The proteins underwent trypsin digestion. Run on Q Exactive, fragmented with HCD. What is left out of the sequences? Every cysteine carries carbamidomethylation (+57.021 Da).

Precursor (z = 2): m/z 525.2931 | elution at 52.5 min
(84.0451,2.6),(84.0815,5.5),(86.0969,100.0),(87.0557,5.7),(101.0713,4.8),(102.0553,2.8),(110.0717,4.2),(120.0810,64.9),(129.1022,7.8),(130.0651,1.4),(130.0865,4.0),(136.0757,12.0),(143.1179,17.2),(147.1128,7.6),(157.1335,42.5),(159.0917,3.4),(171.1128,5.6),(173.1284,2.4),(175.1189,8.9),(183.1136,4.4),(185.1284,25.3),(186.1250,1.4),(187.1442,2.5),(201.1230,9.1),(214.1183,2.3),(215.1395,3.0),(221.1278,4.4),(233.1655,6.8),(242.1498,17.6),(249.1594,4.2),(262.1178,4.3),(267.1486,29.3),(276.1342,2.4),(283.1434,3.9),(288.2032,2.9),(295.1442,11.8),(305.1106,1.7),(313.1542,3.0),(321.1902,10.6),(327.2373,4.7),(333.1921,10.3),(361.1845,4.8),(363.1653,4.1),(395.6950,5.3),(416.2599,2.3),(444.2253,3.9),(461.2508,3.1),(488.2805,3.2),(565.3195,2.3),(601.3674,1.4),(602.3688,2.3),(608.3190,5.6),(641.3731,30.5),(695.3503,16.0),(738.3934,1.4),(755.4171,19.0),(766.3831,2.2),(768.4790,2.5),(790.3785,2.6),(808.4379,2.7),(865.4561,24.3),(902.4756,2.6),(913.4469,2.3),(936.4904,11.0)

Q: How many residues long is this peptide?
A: Residue count: 9.

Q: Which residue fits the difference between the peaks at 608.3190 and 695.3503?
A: The observed gap, 87.0313, agrees with the residue mass of serine (S), 87.0320.

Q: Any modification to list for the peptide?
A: No, there is none to report.

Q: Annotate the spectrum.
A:
ion	m/z
y_1	147.11
y_2	333.19
y_3	461.25
y_4	608.32
y_5	695.35
y_6	808.44
y_7	865.46
y_8	936.49
b_2	185.13
b_3	242.15
y_1-H2O	129.10
y_1-NH3	130.09
y_3-NH3	444.23
a_2	157.13
int(GL-CO)	143.12
int(GL)	171.11
int(LS-CO)	173.13
int(LS-H2O)	183.11
int(LS)	201.12
int(FQ)	276.13
int(SFQ)	363.17
imm(Q-NH3)	84.05
imm(K-NH3)	84.08
imm(L/I)	86.10
imm(Q)	101.07
imm(F)	120.08
imm(W)	159.09

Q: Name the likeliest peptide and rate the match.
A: LAGLSFQWK
Est. probability: 99%
Competing matches: nothing close

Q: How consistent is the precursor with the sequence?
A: Taking 525.2926 as the calculated m/z, the error equals +1.0 ppm.

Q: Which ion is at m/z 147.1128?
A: The peak at m/z 147.1128 is y_1: the last residue (K), charge 1+.

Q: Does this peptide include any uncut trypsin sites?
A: None.

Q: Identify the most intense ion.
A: The peak at m/z 86.0969 is assigned to imm(L/I), which represents the immonium ion of leucine or isoleucine.